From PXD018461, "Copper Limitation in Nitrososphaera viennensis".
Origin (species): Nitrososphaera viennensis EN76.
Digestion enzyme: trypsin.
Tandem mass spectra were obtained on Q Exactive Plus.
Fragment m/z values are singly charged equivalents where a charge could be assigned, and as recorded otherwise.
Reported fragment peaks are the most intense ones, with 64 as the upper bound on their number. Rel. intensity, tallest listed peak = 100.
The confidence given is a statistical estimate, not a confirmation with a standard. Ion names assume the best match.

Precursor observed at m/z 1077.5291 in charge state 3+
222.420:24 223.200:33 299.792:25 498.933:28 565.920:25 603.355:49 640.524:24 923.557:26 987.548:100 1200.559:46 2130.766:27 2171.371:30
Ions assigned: y_5 603.355, y_9-CH4SO 923.557, y_9 987.548
ID: TSPPGYGIDINSGEPVDMWNIGVIDPLM(ox)VK (possible, 60%)